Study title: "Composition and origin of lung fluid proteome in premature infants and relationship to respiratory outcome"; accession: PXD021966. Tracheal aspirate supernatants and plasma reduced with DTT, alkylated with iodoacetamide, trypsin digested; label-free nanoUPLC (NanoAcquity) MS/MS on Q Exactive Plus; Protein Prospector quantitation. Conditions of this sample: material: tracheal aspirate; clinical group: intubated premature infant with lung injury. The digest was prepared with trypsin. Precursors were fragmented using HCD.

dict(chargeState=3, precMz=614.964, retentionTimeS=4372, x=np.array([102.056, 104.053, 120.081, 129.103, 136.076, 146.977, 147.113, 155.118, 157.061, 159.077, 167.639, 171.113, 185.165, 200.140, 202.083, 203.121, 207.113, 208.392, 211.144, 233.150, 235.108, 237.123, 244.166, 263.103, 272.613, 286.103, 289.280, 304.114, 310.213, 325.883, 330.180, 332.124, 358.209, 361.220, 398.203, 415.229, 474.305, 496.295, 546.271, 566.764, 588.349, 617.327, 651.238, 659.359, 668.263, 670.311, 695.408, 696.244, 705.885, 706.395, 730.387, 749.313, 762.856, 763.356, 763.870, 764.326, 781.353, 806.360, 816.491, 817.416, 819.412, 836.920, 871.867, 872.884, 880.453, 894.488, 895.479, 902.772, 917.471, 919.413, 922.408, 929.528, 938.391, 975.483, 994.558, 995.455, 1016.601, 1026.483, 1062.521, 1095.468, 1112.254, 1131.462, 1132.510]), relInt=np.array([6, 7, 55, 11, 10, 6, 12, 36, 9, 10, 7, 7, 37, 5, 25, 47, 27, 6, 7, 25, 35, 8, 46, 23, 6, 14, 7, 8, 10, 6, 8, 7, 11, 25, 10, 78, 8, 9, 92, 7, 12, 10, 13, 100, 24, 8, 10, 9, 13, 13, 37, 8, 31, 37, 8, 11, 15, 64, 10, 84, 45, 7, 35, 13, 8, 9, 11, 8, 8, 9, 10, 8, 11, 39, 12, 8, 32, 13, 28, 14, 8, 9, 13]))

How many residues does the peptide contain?
Its length is 18 residues.

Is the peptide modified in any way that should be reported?
No modification to report.

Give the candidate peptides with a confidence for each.
1. FDSFGNLSSASAIMGNPK | very strong

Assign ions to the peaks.
659.359	y6
546.271	y5
817.416	y8
415.229	y4
120.081	Imm-F
244.166	y2
975.483	y10
763.356	b7-H2O
730.387	y7
235.108	a2
1062.521	y11
668.263	b6
263.103	b2
781.353	b7
1095.468	b11-H2O
651.238	b6-NH3
147.113	y1
129.103	y1-H2O
938.391	b9-NH3
358.209	y3
764.326	b7-NH3
159.077	int(SA)
398.203	y4-NH3
330.180	y6²⁺
332.124	b3-H2O
104.053	Imm-M

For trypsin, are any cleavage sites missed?
None present.

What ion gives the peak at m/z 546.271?
Assignment for m/z 546.271: y5, i.e. the last 5 residues (MGNPK), charge 1+.

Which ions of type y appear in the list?
y1, y2, y3, y4, y5, y6, y7, y8, y10 and y11.

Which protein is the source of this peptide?
Hemoglobin subunit gamma-2 (HBG2, P69892), residues 43 to 60; it is shared, with other genes numbering 1.